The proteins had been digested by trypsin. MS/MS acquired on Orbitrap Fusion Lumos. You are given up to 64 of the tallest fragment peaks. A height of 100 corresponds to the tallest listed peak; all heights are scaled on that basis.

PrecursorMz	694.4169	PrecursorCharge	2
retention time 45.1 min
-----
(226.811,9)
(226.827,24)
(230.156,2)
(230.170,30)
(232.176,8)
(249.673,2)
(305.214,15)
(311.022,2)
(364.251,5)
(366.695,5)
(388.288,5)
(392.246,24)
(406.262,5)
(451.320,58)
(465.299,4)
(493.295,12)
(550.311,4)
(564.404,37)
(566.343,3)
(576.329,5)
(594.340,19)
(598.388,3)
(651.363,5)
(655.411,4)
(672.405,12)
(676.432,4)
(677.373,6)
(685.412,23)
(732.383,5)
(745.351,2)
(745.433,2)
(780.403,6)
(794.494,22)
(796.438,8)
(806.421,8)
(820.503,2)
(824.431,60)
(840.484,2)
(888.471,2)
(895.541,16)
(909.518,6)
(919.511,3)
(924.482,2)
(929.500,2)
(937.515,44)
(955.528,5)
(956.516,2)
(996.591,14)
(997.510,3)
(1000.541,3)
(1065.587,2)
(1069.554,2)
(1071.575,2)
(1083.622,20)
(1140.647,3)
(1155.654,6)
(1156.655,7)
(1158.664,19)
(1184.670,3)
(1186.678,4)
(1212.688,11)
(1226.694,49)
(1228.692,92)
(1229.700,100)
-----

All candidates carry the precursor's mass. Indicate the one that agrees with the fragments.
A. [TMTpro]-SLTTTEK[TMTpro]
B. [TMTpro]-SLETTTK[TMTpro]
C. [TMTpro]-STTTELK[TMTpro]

C
Totals of matched b and y ions: 4 for A, 4 for B and 10 for C.

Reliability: probable
Identified fragments: 451.320 -> y1 | 564.404 -> y2 | 794.494 -> y4 | 895.541 -> y5 | 996.591 -> y6 | 392.246 -> b1 | 493.295 -> b2 | 594.340 -> b3 | 824.431 -> b5 | 937.515 -> b6 | 576.329 -> b3-H2O | 677.373 -> b4-H2O | 806.421 -> b5-H2O | 919.511 -> b6-H2O | 364.251 -> a1 | 465.299 -> a2 | 566.343 -> a3 | 796.438 -> a5 | 909.518 -> a6 | 685.412 -> parent-H2O++ | 305.214 -> intact tag